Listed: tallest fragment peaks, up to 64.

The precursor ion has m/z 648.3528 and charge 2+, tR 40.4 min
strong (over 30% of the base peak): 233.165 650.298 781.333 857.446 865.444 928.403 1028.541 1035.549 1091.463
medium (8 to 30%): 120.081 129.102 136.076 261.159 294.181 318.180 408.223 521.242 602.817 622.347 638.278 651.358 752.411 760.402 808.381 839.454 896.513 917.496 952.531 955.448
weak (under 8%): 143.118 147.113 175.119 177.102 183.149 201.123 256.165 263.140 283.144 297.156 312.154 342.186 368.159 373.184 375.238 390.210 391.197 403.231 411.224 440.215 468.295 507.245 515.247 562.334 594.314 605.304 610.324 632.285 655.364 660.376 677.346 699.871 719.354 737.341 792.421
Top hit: FIGINETLNFK
Certainty: confident
Modifications: none
Error: -0.8 ppm
Intensity explained: 27%
Cleavages seen: 6 of 10
Observed mass: 1294.691 Da
Order not shown by the fragments: F1-I2, N5-L8
Peak identities: immonium F = 120.081; y_1-18 = 129.102; y_1 = 147.113; a_2 = 233.165; b_2 = 261.159; y_2 = 294.181; b_3 = 318.180; y_3-18 = 390.210; y_3-17 = 391.197; y_3 = 408.223; y_7 = 865.444; y_9 = 1035.549

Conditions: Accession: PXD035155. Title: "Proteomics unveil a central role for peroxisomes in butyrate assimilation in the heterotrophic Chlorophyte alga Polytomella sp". The analysed material came from Polytomella sp. SAG 198.80. Sample details: strain: SAG 198.80; material: cells; medium: HBP medium with butyrate (1 gC/L); time: exponential growth phase. The peptides come from proteins digested with trypsin. Instrument used: Q Exactive HF.